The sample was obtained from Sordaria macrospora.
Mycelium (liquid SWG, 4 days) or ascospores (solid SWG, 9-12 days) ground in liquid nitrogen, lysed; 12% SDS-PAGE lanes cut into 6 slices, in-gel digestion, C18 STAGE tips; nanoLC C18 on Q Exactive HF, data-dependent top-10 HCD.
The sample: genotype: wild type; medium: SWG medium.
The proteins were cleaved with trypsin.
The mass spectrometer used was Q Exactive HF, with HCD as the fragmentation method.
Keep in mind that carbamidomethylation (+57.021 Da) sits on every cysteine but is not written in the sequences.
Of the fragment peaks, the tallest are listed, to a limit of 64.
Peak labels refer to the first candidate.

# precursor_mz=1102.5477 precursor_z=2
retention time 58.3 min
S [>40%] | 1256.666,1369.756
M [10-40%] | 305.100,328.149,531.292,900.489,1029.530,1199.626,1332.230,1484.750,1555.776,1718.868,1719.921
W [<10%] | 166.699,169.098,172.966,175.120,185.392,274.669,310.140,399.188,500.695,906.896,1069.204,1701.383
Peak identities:
* 175.120 = y1 +R
* 531.292 = y4 +QEV
* 900.489 = y7 +QQI
* 1029.530 = y8 +E
* 1199.626 = y10 +GL
* 1256.666 = y11 +G
* 1369.756 = y12 +I
* 1484.750 = y13 +D
* 1718.868 = y15 +YA
* 169.098 = b2 +AP
* 399.188 = b4 +TE
* 310.140 = internal-PTE-18
* 328.149 = internal-PTE
Ranking:
- APTESYADIGGLEQQIQEVR [0.99]
Bond coverage: 11 of 19
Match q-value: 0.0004
Observed mass: 2203.081 Da
Order not shown by the fragments: A1-P2, T3-E4, Y6-A7, G11-L12, Q14-I16, Q17-V19